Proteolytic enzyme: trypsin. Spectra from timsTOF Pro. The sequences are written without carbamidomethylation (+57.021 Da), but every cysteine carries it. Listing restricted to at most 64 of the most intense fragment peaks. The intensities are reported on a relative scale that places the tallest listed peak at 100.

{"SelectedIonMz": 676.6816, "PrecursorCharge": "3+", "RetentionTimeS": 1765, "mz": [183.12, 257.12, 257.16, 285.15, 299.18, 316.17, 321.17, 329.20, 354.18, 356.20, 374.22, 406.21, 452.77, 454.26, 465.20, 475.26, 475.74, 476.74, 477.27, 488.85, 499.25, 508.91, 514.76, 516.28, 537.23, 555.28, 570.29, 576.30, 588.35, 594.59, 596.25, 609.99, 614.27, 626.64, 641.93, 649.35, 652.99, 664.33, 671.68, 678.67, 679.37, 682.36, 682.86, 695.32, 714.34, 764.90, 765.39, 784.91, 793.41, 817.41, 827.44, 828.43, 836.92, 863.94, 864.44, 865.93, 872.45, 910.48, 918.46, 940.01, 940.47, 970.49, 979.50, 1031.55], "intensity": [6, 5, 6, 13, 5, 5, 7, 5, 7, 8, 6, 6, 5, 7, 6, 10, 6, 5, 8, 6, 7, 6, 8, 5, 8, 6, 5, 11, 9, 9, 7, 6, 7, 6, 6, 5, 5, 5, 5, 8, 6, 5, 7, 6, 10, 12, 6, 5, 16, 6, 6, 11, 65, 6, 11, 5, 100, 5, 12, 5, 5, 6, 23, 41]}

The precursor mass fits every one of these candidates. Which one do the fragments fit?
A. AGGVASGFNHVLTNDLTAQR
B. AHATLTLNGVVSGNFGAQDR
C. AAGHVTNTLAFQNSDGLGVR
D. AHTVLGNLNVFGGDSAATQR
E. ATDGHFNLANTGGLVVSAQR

A, sequence AGGVASGFNHVLTNDLTAQR. Matched fragment ions of the b and y series: 14 for A, 1 for B, 1 for C, 2 for D and 1 for E.

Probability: 99%
Peak labels: 257.16 (a4), 285.15 (b4), 356.20 (b5), 374.22 (y3), 475.26 (y4), 499.25 (b11++), 516.28 (y9++), 588.35 (y5), 682.36 (y12-H2O++), 682.86 (y12-NH3++), 764.90 (y13++), 784.91 (y14-NH3++), 793.41 (y14++), 817.41 (y7), 836.92 (y15++), 863.94 (y16-NH3++), 864.44 (y16-NH3++ isotope), 872.45 (y16++), 918.46 (y8), 970.49 (y19-NH3++), 1031.55 (y9)